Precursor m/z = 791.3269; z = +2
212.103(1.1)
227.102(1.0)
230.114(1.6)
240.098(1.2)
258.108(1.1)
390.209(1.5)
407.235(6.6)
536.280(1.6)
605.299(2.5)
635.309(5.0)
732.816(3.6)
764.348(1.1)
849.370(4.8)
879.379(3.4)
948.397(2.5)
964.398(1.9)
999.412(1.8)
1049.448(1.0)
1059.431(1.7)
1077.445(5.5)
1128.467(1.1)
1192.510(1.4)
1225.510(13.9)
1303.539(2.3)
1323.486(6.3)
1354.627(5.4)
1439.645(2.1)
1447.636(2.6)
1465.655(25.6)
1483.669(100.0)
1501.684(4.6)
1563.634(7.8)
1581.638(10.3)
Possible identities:
  ER(+6.02)EVDEDS(+79.97)EPER(+6.02) (99%)
Modified residues: a heavy SILAC label on R2, phosphorylation on S8 and a heavy SILAC label on R12 | Formula: C46[13C]12H93N18O31P | Theoretical neutral mass: 1580.6394 Da | Backbone bonds with an ion: 5 of 11 | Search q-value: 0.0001 | Taxon: Homo sapiens | Neutral mass: 1580.639 Da
Annotated peaks:
y3	407.235
y4	536.280
b5	635.309
b6	764.348
b7	879.379
y3-NH3	390.209
y5-H3PO4	605.299
y7-H3PO4	849.370
y8-H3PO4	964.398
y10-H3PO4	1192.510
y11-H3PO4	1354.627
b8-H3PO4	948.397
b9-H3PO4	1077.445
b11-H3PO4	1303.539
precursor	1581.638

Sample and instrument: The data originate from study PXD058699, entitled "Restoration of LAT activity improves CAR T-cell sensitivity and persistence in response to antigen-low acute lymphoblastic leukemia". Organism of origin: Homo sapiens. Digestion of the proteins employed trypsin. Instrument of acquisition: Q Exactive HF-X. Charge deconvolution was applied to those fragments whose charge was readable.